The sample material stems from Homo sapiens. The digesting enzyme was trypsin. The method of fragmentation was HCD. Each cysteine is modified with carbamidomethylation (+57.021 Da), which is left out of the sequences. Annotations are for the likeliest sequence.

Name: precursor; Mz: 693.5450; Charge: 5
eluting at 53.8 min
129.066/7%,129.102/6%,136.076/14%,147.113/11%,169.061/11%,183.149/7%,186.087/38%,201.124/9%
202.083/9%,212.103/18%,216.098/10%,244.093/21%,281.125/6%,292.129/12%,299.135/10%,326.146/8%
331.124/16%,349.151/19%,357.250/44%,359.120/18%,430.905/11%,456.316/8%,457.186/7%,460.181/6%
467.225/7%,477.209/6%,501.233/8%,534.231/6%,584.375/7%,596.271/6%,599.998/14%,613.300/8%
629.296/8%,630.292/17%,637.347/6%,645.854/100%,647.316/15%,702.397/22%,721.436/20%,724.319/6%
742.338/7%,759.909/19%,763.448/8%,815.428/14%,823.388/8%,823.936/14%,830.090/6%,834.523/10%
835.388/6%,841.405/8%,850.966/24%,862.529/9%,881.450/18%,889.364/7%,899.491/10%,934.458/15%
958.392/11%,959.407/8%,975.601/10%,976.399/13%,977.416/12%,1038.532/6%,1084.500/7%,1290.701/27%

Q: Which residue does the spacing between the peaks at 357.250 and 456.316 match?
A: The interval measures 99.066 and matches valine (V), residue mass 99.068.

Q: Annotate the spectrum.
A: 147.113 (y1) | 357.250 (y3) | 456.316 (y4) | 584.375 (y5) | 721.436 (y6) | 834.523 (y7) | 1290.701 (y11) | 645.854 (y11++) | 430.905 (y11+++) | 702.397 (y12++) | 759.909 (y13++) | 823.936 (y14++) | 881.450 (y15++) | 1038.532 (y18++) | 186.087 (b2) | 349.151 (b3) | 477.209 (b4) | 534.231 (b5) | 647.316 (b6) | 129.102 (y1-H2O) | 815.428 (y14-NH3++) | 169.061 (b2-NH3) | 460.181 (b4-NH3) | 630.292 (b6-NH3) | 201.124 (int LS) | 202.083 (int NS) | 212.103 (int PN) | 216.098 (int SQ) | 244.093 (int QD) | 281.125 (int PNS-H2O) | 292.129 (int QY) | 299.135 (int PNS) | 326.146 (int PNN) | 331.124 (int SQD) | 359.120 (int DQD) | 457.186 (int PNNM) | 136.076 (immonium Y)

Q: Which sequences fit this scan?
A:
1) GQYQGLSQDPNSLSNLDQDLPNNMIHQVPIK, 0.99

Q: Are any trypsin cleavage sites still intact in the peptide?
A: Zero missed sites.

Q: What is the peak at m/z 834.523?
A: m/z 834.523 corresponds to y7, i.e. the last 7 residues (IHQVPIK), charge 1+.